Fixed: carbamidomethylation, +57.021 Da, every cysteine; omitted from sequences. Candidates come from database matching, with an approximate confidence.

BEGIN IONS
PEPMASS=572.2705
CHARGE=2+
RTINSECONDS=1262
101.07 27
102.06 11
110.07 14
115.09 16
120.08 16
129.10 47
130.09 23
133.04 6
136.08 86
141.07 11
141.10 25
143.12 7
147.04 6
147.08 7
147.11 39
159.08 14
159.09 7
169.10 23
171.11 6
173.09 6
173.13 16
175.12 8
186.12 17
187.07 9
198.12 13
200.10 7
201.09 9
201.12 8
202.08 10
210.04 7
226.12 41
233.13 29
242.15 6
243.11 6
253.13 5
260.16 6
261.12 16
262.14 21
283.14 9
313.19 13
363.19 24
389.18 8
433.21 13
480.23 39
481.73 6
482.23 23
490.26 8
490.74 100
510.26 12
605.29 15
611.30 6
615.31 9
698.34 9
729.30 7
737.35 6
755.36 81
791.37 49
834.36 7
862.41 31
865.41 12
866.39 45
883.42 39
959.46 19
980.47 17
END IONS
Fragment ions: y1 (147.11); y2 (262.14); y3 (363.19); y4 (510.26); y5 (611.30); y6 (698.34); y7 (755.36); y8 (883.42); y9 (980.47); y9++ (490.74); b2 (261.12); b3 (389.18); y1-H2O (129.10); y1-NH3 (130.09); y7-H2O (737.35); y8-H2O (865.41); y8-NH3 (866.39); y8-H2O++ (433.21); y9-H2O++ (481.73); y9-NH3++ (482.23); a2 (233.13); int PQ-CO (198.12); int PQ (226.12); int PQG (283.14); imm. Q (101.07); imm. F (120.08); imm. Y (136.08)
Interpretation: YPQGSTFTDK
Certainty: 0.99
Modified residues: none
Elemental formula: C51H74N12O18
Theoretical neutral mass: 1142.5244 Da
Precursor mass error: +1.8 ppm
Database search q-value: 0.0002
Protein: Coadhesin-like (LOC116298718, A0A6P8I726)
Location: 305-314
Observed mass: 1142.526 Da
Residues whose order the peaks leave open: none

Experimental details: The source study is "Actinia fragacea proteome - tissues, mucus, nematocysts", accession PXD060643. Sampled organism(s): Actinia fragacea. Recorded for this sample: extract: SDT buffer protein extract, trypsin digest. The protease used was trypsin. The fragmentation method was HCD, and the measurements were made on Q Exactive HF.